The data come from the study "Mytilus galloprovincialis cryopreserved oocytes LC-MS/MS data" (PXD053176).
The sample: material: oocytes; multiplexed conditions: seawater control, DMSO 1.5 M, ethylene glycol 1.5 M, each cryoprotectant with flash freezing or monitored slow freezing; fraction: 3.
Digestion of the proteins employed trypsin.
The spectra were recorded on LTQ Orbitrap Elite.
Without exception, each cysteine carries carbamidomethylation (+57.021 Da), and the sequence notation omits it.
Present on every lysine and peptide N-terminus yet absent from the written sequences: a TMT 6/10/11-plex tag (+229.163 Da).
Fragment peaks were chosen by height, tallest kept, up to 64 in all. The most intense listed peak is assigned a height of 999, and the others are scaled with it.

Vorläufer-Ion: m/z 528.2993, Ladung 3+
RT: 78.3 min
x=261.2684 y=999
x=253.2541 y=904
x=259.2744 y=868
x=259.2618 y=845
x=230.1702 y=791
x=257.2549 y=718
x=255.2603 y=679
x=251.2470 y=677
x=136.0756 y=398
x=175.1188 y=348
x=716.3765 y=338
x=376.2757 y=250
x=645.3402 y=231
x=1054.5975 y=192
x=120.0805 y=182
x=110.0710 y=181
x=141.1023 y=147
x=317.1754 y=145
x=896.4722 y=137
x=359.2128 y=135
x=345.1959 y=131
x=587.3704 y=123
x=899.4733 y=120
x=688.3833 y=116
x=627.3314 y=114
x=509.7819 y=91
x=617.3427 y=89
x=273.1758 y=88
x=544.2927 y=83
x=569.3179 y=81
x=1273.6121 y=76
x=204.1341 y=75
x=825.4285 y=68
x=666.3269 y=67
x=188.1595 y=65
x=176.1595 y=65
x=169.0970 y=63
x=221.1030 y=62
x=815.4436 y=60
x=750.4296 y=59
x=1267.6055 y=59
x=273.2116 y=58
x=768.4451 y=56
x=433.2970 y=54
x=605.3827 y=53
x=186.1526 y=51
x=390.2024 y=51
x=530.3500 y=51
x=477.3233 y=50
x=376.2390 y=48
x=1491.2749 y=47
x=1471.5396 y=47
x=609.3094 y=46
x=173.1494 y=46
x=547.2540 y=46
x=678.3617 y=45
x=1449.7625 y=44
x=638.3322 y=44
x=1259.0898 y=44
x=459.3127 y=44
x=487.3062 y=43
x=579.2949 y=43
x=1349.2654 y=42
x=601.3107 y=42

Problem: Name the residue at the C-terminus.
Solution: That is lysine (K).

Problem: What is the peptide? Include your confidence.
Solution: EQGTAVYGATK
Confidence in the match: 0.99

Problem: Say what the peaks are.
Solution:
376.2757: y1 +K
477.3233: y2 +T
605.3827: y4 +GA
768.4451: y5 +Y
359.2128: b1 +E
544.2927: b3 +QG
645.3402: b4 +T
716.3765: b5 +A
815.4436: b6 +V
459.3127: y2-H2O
530.3500: y3-H2O
587.3704: y4-H2O
750.4296: y5-H2O
627.3314: b4-H2O
617.3427: a4
688.3833: a5
136.0756: imm(Y)
230.1702: tag ion